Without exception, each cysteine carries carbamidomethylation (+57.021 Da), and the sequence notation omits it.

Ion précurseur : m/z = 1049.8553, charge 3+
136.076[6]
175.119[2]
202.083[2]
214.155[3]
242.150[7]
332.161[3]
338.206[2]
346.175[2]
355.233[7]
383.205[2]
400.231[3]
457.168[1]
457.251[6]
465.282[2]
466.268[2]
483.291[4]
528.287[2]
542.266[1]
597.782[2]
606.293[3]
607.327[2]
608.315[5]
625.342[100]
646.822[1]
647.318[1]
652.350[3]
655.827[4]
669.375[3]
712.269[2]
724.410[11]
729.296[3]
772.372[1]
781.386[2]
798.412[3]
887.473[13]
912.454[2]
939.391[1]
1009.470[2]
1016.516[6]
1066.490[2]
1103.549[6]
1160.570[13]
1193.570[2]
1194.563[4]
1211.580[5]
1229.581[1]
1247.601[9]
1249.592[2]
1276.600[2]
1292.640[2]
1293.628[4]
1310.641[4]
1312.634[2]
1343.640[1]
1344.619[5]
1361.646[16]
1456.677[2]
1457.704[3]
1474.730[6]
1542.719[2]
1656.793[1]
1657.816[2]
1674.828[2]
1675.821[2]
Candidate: QLIQWENNGQVYSLLNSGSEYVPAGPQR (0.99)
Modified residues: none; Elemental formula: C139H211N39O45; Matched intensity: 90%; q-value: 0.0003; Protein: Lysyl oxidase homolog 1 (LOXL1, Q08397); Residues: 41-68; Observed mass: 3146.544 Da; Order not fixed by the main ion series: Q1-L2, N8-Q10, S13-L14, P26-Q27
Assignments: {"immonium Y": 136.076, "y1": 175.119, "NS internal": 202.083, "a2": 214.155, "b2": 242.150, "b3-17": 338.206, "b3": 355.233, "y3-17": 383.205, "y3": 400.231, "y4": 457.251, "b4-18": 465.282, "b4-17": 466.268, "b4": 483.291, "y5": 528.287, "y6-17": 608.315, "y6": 625.342, "b5-17": 652.350, "b5": 669.375, "y7": 724.410, "b6-17": 781.386, "b6": 798.412, "y8": 887.473, "b7": 912.454, "b8-17": 1009.470, "y9": 1016.516, "b9-17": 1066.490, "y10": 1103.549, "y11": 1160.570, "b10-18": 1193.570, "b10-17": 1194.563, "b10": 1211.580, "y12-18": 1229.581, "y12": 1247.601, "b11-18": 1292.640, "b11-17": 1293.628, "b11": 1310.641, "y13-18": 1343.640, "y13-17": 1344.619, "y13": 1361.646, "b12-17": 1456.677, "y14-17": 1457.704, "y14": 1474.730, "b13-18": 1542.719, "b14-17": 1656.793, "y16-17": 1657.816, "y16": 1674.828, "y16 isotope": 1675.821}

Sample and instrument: enzyme=trypsin. Which instrument and fragmentation? Q Exactive HF and HCD.